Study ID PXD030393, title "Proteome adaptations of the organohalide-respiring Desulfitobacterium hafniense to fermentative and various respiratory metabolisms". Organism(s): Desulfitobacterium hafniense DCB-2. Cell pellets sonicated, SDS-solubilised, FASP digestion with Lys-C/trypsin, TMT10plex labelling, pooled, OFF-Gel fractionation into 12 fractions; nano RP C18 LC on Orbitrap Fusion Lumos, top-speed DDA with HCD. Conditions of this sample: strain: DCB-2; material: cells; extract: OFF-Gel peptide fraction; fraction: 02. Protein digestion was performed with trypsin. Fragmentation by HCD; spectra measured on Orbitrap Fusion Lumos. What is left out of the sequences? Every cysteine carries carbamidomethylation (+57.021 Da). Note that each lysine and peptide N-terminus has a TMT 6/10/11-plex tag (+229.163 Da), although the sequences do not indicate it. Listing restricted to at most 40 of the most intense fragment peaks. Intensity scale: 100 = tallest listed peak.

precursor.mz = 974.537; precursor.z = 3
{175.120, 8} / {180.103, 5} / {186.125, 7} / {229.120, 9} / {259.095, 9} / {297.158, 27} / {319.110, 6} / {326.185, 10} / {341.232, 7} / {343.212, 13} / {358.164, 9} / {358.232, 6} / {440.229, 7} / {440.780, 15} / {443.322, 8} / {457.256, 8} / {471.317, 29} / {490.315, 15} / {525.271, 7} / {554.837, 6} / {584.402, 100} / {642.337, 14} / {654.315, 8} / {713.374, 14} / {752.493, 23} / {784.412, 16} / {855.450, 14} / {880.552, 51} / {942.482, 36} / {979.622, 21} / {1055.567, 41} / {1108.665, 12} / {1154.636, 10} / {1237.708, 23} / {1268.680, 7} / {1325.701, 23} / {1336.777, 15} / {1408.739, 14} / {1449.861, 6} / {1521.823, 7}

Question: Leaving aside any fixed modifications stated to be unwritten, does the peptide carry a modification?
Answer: Yes. Reportable: oxidation on M13.

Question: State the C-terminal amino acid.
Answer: R, that is, arginine.

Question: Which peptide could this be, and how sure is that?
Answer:
1) AGILPAQVEEVIM(ox)GNVLSAAAGQNPAR (confident, 99%)

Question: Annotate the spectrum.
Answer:
ion	m/z
b4	584.40
b7	880.55
y11	1055.57
y10	942.48
b3	471.32
int. PAQ	297.16
b10	1237.71
y14	1325.70
b6	752.49
b8	979.62
y8	784.41
b11	1336.78
y6	642.34
y9	855.45
y7	713.37
y15-CH4SO	1408.74
y3	343.21
b9	1108.67
y3-NH3	326.19
y12	1154.64
int. EE	259.10
int. VE	229.12
int. VEE	358.16
y1	175.12
y4	457.26
a3	443.32
int. PAQVEE	654.32
y16-CH4SO	1521.82
int. PAQVE	525.27
y4-NH3	440.23
y13	1268.68
b12	1449.86
b2	358.23
int. M(ox)GN	319.11

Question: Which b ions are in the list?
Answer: b2, b3, b4, b6, b7, b8, b9, b10, b11 and b12.

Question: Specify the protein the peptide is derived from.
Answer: Acetyl-CoA acetyltransferase (Dhaf_2857, B8FXG1), residues 41 to 67.